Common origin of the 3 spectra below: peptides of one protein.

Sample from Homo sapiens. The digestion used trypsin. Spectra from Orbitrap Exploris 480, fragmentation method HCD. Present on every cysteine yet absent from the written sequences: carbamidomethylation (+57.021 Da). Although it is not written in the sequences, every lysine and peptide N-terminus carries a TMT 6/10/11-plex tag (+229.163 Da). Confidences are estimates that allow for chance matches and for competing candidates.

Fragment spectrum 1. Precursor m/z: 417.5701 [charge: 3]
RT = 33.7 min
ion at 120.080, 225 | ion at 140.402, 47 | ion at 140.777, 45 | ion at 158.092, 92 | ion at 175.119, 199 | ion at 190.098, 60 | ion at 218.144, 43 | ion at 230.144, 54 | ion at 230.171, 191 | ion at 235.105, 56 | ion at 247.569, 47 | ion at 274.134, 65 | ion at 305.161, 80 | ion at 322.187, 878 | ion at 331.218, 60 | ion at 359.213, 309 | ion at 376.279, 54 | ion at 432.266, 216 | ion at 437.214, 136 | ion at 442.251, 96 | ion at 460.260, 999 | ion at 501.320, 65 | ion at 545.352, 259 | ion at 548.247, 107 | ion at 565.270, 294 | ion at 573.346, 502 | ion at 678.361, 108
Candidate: ETLLQDFR
Confidence: 99%
Assigned peaks:
| m/z | ion |
|---|---|
| 460.260 | b2 |
| 322.187 | y2 |
| 573.346 | b3 |
| 359.213 | b1 |
| 565.270 | y4 |
| 545.352 | a3 |
| 120.080 | F immonium |
| 432.266 | a2 |
| 175.119 | y1 |
| 230.171 | tag ion |
| 437.214 | y3 |
| 678.361 | y5 |
| 548.247 | y4-NH3 |
| 442.251 | b2-H2O |
| 158.092 | y1-NH3 |
| 305.161 | y2-NH3 |
| 274.134 | y4-H2O^2 |
| 331.218 | a1 |

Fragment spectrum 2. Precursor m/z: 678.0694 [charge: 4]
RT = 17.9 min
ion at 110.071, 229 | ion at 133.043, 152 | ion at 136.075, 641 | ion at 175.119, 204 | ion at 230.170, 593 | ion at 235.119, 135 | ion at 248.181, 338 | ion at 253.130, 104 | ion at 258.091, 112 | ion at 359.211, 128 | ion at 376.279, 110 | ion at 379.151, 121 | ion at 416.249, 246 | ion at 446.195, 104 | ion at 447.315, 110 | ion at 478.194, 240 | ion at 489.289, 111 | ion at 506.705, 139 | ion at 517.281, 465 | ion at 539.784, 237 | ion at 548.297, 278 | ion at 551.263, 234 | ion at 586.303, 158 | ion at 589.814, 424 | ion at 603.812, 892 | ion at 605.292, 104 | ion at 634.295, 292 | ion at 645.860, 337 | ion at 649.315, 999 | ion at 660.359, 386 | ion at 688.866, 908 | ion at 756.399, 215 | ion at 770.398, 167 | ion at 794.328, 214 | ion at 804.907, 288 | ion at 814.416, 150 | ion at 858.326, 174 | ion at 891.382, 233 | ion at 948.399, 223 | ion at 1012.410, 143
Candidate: KEDSCQLGYSAGPCM[+15.9949]GMTSR
Confidence: 85%
Next best: KEDSCQLGYSAGPCMGM[+15.9949]TSR 15%
Assigned peaks for the first candidate:
| m/z | ion |
|---|---|
| 688.866 | b8^2 |
| 603.812 | b6^2 |
| 136.075 | Y immonium |
| 230.170 | tag ion |
| 660.359 | b7^2 |
| 634.295 | y6-CH4SO |
| 804.907 | b10-H2O^2 |
| 416.249 | b3^2 |
| 478.194 | y8^2 |
| 539.784 | b5^2 |
| 551.263 | y5 |
| 891.382 | y8-CH4SO |
| 948.399 | y9-CH4SO |
| 794.328 | y7-CH4SO |
| 175.119 | y1 |
| 858.326 | y7 |
| 770.398 | b9^2 |
| 133.043 | C(cam) immonium |
| 1012.410 | y9 |
| 506.705 | y9^2 |
| 258.091 | int. PC |
| 446.195 | y8-CH4SO^2 |

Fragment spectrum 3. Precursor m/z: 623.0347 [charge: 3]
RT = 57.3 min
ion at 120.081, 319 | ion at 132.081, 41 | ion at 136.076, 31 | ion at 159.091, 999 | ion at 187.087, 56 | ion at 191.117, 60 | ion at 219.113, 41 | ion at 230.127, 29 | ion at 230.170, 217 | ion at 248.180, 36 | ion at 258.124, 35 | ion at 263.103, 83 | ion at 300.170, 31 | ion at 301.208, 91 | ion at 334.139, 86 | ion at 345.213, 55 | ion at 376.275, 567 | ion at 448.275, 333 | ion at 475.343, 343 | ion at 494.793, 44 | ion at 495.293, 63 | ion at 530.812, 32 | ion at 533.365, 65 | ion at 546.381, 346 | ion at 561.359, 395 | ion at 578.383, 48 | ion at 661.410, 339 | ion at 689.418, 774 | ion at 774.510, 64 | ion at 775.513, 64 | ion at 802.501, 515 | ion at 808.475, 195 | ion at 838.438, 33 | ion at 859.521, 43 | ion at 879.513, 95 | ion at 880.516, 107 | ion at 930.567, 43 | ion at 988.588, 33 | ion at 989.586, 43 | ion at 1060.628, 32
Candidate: AFIQLWAFDAVK
Confidence: 99%
Assigned peaks:
| m/z | ion |
|---|---|
| 159.091 | W immonium |
| 689.418 | b4 |
| 376.275 | y1 |
| 802.501 | b5 |
| 561.359 | b3 |
| 546.381 | y3 |
| 475.343 | y2 |
| 661.410 | y4 |
| 448.275 | b2 |
| 120.081 | F immonium |
| 230.170 | tag ion |
| 808.475 | y5 |
| 880.516 | y6 isotope |
| 879.513 | y6 |
| 301.208 | b1 |
| 334.139 | int. AFD |
| 263.103 | int. FD |
| 533.365 | a3 |
| 775.513 | a5 isotope |
| 774.510 | a5 |
| 191.117 | int. AF-CO |
| 219.113 | int. AF |
| 258.124 | int. WA |
| 988.588 | b6 |
| 300.170 | int. LW |
| 230.127 | int. WA-CO |

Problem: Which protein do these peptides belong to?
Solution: Protein AMBP (AMBP, P02760).

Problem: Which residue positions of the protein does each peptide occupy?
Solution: ETLLQDFR (159-166), KEDSCQLGYSAGPCMGMTSR (227-246), AFIQLWAFDAVK (298-309).

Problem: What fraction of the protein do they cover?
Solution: 40 of 352 amino acid residues (11%).